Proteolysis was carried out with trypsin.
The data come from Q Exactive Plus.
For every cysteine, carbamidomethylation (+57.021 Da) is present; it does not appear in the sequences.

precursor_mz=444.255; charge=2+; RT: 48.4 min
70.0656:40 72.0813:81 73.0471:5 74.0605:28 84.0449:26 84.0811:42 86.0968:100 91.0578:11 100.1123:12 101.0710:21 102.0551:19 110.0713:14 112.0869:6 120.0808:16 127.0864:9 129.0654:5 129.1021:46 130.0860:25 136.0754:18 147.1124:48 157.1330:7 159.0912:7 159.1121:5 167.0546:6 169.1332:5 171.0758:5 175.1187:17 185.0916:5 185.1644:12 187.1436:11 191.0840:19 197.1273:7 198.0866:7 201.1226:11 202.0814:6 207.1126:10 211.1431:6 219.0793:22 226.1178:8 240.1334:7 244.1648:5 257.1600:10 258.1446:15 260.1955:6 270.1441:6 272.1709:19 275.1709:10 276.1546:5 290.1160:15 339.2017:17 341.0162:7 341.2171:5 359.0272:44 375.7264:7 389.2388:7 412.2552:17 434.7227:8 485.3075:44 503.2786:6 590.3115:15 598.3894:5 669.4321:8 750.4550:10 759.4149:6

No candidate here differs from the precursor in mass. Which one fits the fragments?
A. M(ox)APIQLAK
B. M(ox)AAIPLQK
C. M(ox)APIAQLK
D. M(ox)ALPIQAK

Option: B; peptide: M(ox)AAIPLQK.

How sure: 0.99
Peak labels: {"immonium P": 70.0656, "immonium Q-NH3": 84.0449, "immonium K-NH3": 84.0811, "immonium L/I": 86.0968, "immonium Q": 101.0710, "y1-H2O": 129.1021, "y1-NH3": 130.0860, "y1": 147.1124, "a2": 191.0840, "b2": 219.0793, "b3-CH4SO": 226.1178, "y2-H2O": 257.1600, "y2-NH3": 258.1446, "y2": 275.1709, "b3": 290.1160, "b4-CH4SO": 339.2017, "parent-CH4SO 2+": 412.2552, "y4": 485.3075, "y5": 598.3894, "y6": 669.4321}